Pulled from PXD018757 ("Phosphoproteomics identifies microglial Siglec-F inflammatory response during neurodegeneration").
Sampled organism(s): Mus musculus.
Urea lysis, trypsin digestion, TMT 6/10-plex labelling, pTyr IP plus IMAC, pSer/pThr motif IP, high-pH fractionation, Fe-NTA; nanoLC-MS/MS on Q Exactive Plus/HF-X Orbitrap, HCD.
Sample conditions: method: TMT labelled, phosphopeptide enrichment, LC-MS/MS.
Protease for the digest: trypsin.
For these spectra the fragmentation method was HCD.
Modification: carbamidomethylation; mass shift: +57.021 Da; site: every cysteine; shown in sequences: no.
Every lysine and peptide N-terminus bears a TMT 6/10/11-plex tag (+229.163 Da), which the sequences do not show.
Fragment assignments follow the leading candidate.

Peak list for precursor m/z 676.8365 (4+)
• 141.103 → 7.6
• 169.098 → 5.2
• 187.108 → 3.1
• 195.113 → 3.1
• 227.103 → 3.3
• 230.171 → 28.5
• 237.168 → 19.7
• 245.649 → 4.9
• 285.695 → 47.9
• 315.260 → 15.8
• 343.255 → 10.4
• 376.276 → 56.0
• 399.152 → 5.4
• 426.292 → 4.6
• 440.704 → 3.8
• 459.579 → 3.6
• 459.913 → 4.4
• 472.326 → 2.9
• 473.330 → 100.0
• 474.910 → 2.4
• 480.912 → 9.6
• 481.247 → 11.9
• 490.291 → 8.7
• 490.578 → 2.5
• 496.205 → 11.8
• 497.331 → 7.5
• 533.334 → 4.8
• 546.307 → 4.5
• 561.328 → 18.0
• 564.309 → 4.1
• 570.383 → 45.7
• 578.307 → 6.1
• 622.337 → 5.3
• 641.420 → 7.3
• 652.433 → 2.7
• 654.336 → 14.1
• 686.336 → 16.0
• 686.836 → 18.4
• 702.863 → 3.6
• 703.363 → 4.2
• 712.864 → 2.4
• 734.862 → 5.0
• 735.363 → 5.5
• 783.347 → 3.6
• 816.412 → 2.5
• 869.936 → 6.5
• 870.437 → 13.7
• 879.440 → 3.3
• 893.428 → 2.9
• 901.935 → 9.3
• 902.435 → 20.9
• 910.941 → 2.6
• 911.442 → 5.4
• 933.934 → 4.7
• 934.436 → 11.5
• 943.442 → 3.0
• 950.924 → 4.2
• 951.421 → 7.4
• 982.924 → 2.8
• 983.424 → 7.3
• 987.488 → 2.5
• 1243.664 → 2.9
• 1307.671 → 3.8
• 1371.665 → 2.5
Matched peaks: [(376.276, "y1 +K"), (473.330, "y2 +P"), (237.168, "y2(2+)"), (570.383, "y3 +P"), (285.695, "y3(2+)"), (641.420, "y4 +A"), (343.255, "b1 +I"), (490.291, "b2 +M(ox)"), (561.328, "b3 +A"), (578.307, "b8(2+)"), (982.924, "b15(2+)"), (426.292, "b2-CH4SO"), (497.331, "b3-CH4SO"), (1371.665, "b10-H3PO4"), (686.336, "b10-H3PO4(2+)"), (734.862, "b11-H3PO4(2+)"), (933.934, "b15-H3PO4(2+)"), (315.260, "a1"), (533.334, "a3"), (141.103, "internal AP-CO"), (169.098, "internal AP"), (195.113, "internal PP"), (227.103, "internal PE"), (399.152, "internal PEGD"), (496.205, "internal PPEGD"), (230.171, "tag ion"), (686.836, "b10-H3PO4(2+) 13C"), (735.363, "b11-H3PO4(2+) 13C")]
Rank 1: IM(ox)APPERDM(ox)S(ph)PPEGDVAPPK, confident, 99%
Monoisotopic mass: 2703.3055 Da
Matched intensity: 70%
Protein: Capping protein inhibiting regulator of actin like (Cracdl, E9Q3M9)
Order not shown by the fragments: P4-D8, M9-D15